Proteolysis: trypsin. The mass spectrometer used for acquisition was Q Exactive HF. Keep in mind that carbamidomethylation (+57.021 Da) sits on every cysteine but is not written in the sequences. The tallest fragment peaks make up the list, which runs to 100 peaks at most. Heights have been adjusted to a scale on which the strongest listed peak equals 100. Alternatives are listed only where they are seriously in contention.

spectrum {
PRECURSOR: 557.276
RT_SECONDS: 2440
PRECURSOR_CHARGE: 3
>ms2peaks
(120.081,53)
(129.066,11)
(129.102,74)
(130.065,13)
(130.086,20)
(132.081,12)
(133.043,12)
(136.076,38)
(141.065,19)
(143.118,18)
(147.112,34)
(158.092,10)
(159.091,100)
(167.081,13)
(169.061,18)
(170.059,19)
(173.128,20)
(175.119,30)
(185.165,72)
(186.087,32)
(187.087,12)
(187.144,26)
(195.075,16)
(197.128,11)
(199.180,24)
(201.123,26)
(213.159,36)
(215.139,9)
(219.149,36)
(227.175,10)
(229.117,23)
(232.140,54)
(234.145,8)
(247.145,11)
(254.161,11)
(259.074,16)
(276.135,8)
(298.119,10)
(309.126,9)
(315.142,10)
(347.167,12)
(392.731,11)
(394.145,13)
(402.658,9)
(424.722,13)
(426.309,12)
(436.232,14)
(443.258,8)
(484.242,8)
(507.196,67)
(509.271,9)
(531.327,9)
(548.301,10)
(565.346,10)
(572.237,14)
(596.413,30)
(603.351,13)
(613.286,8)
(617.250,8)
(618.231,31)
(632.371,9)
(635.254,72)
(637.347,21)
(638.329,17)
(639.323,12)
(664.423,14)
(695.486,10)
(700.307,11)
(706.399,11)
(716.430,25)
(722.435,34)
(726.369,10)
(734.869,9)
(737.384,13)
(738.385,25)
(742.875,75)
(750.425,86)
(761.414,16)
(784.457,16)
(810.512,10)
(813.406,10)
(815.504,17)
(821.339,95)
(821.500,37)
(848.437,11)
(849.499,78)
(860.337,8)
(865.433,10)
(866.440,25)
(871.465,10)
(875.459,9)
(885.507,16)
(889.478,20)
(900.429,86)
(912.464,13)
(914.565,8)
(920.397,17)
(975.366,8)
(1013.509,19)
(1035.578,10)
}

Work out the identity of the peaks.
133.043 is immonium C(cam), 158.092 is a(2), 159.091 is immonium W, 169.061 is b(2)-NH3, 175.119 is y(1), 186.087 is b(2), 232.140 is y(2), 309.126 is y(5)-H2O²⁺, 347.167 is y(3), 402.658 is y(6)-NH3²⁺, 507.196 is y(4), 565.346 is int PRPTI, 617.250 is y(5)-H2O, 618.231 is y(5)-NH3, 635.254 is y(5), 637.347 is b(6), 722.435 is a(7), 742.875 is y(12)²⁺, 750.425 is b(7), 821.339 is y(6), 821.500 is a(8), 849.499 is b(8), 920.397 is y(7), 1035.578 is b(9)

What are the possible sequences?
#1 ANPRPTIVWQCDGR (secure)

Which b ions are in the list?
b2, b6, b7, b8 and b9.

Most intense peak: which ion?
m/z 159.091 is due to immonium W, that is, the immonium ion of tryptophan.

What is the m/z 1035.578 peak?
m/z 1035.578 = b(9); the first 9 residues (ANPRPTIVW), charge 1+.

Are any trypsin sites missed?
Count: 0.